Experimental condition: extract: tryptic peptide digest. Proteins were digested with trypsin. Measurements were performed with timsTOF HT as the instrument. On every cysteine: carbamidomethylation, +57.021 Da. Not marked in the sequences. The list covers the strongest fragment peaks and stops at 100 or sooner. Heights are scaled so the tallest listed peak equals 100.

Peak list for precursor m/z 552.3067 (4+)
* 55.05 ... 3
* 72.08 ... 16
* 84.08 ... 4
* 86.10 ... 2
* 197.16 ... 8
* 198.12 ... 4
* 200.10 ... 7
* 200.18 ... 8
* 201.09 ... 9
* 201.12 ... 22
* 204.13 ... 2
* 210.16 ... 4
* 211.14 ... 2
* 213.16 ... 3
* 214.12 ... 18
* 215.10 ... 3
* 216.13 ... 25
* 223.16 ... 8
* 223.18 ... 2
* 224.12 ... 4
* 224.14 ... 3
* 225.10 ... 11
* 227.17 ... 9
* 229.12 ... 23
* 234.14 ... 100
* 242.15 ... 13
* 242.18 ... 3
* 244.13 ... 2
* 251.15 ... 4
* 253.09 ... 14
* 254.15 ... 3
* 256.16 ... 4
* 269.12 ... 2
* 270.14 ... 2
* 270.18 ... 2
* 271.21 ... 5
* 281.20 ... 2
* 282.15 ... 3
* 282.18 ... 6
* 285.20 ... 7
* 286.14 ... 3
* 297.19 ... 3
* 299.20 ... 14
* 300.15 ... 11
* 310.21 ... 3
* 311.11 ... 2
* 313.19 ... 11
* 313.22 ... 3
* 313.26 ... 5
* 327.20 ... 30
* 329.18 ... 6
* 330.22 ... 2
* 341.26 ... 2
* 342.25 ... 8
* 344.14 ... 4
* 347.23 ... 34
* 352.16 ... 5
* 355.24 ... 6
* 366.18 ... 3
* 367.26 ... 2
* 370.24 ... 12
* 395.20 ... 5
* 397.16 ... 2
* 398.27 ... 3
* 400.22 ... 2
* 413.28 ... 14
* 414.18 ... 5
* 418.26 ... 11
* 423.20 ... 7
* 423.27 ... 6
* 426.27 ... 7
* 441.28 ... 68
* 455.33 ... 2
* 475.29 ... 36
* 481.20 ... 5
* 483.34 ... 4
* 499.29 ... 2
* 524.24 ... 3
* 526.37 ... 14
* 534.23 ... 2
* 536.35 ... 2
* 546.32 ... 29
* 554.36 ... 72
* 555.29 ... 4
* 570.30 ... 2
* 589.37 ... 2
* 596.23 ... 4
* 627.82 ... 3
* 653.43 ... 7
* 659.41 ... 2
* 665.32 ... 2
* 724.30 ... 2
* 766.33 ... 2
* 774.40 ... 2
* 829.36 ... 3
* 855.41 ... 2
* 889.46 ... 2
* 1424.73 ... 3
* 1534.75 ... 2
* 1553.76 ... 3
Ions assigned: y2 +SK = 234.14, y3 +L = 347.23, y4 +A = 418.26, y5 +G = 475.29, y6 +A = 546.32, y7 +I = 659.41, y9 +DD = 889.46, y12++ +N(deam)HI = 627.82, y14 +AV = 1424.73, y15 +E = 1553.76, b4 = 370.24, b5 +A = 441.28, b6 +L = 554.36, b7 +V = 653.43, b15++ = 774.40, y2-H2O = 216.13, y4-NH3++ = 201.12, b2-H2O = 210.16, b3-H2O = 281.20, b3-NH3 = 282.18, b5-H2O = 423.27, a2 = 200.18, a3 = 271.21, a4 = 342.25, a5 = 413.28, a6 = 526.37, int AGA = 200.10, int EA = 201.09, int LV = 213.16, int AAA = 214.12, int VN(deam) = 215.10, int HI-CO = 223.16, int N(deam)H-CO = 225.10, int VE = 229.12, int VAA = 242.15, int HI = 251.15, int N(deam)H = 253.09, int AAL = 256.16, int VEA-H2O = 282.15, int AVN(deam) = 286.14, int VEA = 300.15, int VAAA = 313.19, int AAAL = 327.20, int IDD = 344.14, int VN(deam)H = 352.16, int AALV = 355.24, int N(deam)HI = 366.18, int AVN(deam)H = 423.20, int N(deam)HID = 481.20, imm. V = 72.08, imm. K-NH3 = 84.08, imm. L/I = 86.10
Proposed peptide: KVAAALVEAVN(deam)HIDDIAGALSK (firm, 98%)
Mods: deamidation on N11
Formula: C97H164N26O32